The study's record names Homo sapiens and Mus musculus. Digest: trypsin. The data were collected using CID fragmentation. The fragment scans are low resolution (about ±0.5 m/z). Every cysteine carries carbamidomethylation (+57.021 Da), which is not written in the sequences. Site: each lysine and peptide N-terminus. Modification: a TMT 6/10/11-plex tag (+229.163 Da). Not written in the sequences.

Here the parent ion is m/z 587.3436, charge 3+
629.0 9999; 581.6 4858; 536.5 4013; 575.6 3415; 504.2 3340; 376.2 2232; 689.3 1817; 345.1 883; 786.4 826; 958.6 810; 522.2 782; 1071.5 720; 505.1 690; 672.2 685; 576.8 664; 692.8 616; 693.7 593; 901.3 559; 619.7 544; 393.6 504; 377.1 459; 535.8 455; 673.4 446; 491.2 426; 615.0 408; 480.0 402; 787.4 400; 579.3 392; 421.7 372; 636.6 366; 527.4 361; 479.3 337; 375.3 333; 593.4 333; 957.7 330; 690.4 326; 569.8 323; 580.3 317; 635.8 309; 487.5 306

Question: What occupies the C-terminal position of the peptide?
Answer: Lysine (K).

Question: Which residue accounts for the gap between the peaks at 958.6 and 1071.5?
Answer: Gap of 112.9 observed, consistent with residue mass 113.1 for leucine or isoleucine (L/I).

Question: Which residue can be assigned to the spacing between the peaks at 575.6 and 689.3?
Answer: It works out to 113.7, which fits asparagine (N) (residue mass 114.0).

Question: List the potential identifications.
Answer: MIQAIDGINAQK
Conf.: 99%

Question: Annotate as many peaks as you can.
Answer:
y4++ 345.1
y1 376.2
y1 isotope 377.1
y2 504.2
y2 isotope 505.1
b8++ 536.5
y3 575.6
p-H2O+++ 581.6
b9++ 593.4
b10++ 629.0
y4 689.3
y4 isotope 690.4
b11++ 692.8
b5 786.4
b5 isotope 787.4
b7 958.6
b8 1071.5

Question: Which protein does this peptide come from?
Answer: Adenylate cyclase type 2 (ADCY2, Q08462, Homo sapiens), residues 557 to 568; the same sequence is also encoded elsewhere (other genes: 1).

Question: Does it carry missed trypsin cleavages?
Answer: The peptide contains none.